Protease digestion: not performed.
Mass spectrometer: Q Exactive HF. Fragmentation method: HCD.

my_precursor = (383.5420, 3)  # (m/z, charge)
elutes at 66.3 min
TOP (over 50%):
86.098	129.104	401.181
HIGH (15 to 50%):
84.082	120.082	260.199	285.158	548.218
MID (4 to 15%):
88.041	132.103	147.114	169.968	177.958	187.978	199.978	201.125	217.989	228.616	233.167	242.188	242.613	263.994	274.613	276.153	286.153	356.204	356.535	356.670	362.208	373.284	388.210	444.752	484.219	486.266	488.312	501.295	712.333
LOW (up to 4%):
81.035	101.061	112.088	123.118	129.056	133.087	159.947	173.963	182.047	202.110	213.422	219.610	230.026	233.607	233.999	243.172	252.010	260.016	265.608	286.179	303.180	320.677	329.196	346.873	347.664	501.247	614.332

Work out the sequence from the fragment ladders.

The precursor, m/z 383.5420 with charge state 3+, has neutral mass 1147.604 Da.

Start at 19.018 (water plus a proton) and follow the y series from the C-terminus:
y1 132.103: +113.085 = L/I
y2 260.199: +128.096 = K
y3 373.284: +113.085 = L/I
y4 488.312: +115.028 = D
From the end of the y ladder to the whole peptide (MH+): 660.30 = a gap, not read here

b ions read from the N-terminal end; the starting point is a proton (1.007):
b2 286.153: +285.146 = a gap that could be E + R, or V + W
b3 401.181: +115.028 = D
b4 548.218: +147.037 = M(+15.99)

From b 548.218, y 488.312 and the neutral mass: 113.09 = L/I

Result: [285.146]DM[Oxidation]LDLKL, incomplete where a mass is shown. I and L are not distinguished.

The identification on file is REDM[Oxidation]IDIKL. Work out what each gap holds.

285.146 Da is RE, whose residues add up to 285.144.
The peptide's calculated mass is 1147.591 Da.

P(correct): 99%
Peak assignments: 132.103: y1, 260.199: y2, 373.284: y3, 488.312: y4, 286.153: b2, 401.181: b3, 548.218: b4, 274.613: b4++, 242.188: y2-H2O, 243.172: y2-NH3, 484.219: b4-CH4SO, 265.608: b4-H2O++, 712.333: b6-CH4SO, 362.208: parent-CH4SO+++, 84.082: imm(K-NH3), 86.098: imm(L/I), 88.041: imm(D), 112.088: imm(R-NH3)